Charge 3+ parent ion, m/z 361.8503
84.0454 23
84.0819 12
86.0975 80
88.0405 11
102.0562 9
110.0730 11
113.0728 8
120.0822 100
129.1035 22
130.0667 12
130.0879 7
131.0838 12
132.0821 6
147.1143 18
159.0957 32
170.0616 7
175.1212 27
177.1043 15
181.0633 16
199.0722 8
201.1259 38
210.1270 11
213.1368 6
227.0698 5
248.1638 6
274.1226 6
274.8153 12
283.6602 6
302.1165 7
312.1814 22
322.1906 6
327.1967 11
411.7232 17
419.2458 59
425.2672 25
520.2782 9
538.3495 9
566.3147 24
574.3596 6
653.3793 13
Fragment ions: 84.0454: imm. E-H2O, 86.0975: imm. L/I, 88.0405: imm. D, 102.0562: a1, 110.0730: imm. H, 159.0957: imm. W, 175.1212: y1, 213.1368: y3^2, 227.0698: b2-H2O, 312.1814: y2, 327.1967: y5^2, 411.7232: y6-NH3^2, 425.2672: y3, 538.3495: y4, 653.3793: y5
Call: EDWDIIHR, 0.99
Molecular formula: C48H70N14O15 | Error: +13.4 ppm | Backbone bonds with an ion: 5 of 7 | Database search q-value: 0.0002 | Protein match: Peroxisomal multifunctional enzyme type 2 (HSD17B4, P51659) | Position in protein: 114-121 | Organism: Homo sapiens | Measured neutral mass: 1082.529 Da | Residues the ladder does not order: E1-W3

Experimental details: The sample was taken from Homo sapiens. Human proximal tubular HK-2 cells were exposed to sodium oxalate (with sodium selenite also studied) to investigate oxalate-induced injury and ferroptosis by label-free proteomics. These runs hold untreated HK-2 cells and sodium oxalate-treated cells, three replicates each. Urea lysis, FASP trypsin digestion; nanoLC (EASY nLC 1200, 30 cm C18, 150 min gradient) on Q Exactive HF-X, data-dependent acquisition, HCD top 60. The sample: strain: HK-2; material: cells. The digestion used trypsin. Precursor fragmentation: HCD.